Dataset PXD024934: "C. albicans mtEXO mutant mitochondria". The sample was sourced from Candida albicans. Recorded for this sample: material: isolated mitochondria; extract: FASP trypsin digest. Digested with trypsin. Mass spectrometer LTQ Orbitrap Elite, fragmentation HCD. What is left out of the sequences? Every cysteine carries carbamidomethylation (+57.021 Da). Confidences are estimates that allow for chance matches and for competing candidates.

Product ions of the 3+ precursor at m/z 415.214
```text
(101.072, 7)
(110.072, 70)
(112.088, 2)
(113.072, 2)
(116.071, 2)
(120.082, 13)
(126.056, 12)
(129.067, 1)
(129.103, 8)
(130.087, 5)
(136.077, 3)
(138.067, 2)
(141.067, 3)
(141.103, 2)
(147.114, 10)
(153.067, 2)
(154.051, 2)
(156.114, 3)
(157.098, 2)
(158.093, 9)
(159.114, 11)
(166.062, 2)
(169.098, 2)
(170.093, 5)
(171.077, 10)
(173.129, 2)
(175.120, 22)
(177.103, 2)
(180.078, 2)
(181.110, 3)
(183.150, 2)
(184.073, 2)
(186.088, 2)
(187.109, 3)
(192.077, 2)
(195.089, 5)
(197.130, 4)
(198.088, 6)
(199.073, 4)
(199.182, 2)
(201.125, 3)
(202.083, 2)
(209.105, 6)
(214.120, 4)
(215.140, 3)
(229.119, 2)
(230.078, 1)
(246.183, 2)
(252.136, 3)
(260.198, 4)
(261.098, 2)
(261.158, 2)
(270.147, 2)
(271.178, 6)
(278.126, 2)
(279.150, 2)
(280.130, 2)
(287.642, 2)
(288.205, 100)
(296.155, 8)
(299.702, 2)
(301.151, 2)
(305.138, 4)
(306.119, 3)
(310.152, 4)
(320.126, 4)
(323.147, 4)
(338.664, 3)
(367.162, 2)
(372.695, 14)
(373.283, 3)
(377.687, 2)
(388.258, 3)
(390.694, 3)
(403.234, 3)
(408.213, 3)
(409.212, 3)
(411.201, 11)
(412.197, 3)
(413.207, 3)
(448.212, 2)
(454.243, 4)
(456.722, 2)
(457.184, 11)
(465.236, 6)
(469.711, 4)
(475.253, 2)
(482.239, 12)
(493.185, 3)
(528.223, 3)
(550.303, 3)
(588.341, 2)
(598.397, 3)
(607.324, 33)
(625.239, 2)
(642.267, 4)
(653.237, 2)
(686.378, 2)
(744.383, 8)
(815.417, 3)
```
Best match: QSVNAHGFDIR
ID confidence: 99%
Chemical formula: C53H82N18O17
Theoretical neutral mass: 1242.6105 Da
Explained intensity: 70%
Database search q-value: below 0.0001
From protein: NADH-ubiquinone oxidoreductase 78 kDa subunit, mitochondrial (CAALFM_CR10140WA, A0A1D8PU51)
Taxon: Candida albicans
Explained peaks: a1 at 101.072, imm(H) at 110.072, imm(R-NH3) at 112.088, imm(F) at 120.082, y1-NH3 at 158.093, internal SV-CO at 159.114, internal SV-H2O at 169.098, y1 at 175.120, internal AH-CO at 181.110, internal NA at 186.088, internal SV at 187.109, internal HG at 195.089, b2-H2O at 198.088, b2-NH3 at 199.073, internal DI-CO at 201.125, internal AH at 209.105, internal VN at 214.120, internal DI at 229.119, y2-NH3 at 271.178, y2 at 288.205, internal SVN at 301.151, b6-H2O^2 at 310.152, internal GFD at 320.126, internal NAH at 323.147, b7-H2O^2 at 338.664, y6^2 at 372.695, y3 at 403.234, y7^2 at 408.213, precursor-H2O^3 at 409.212, b4-H2O at 411.201, b8-H2O^2 at 412.197, y8-NH3^2 at 456.722, internal HGFD at 457.184, y8^2 at 465.236, b9-H2O^2 at 469.711, b5-H2O at 482.239, y4 at 550.303, y5 at 607.324, y6 at 744.383, y7 at 815.417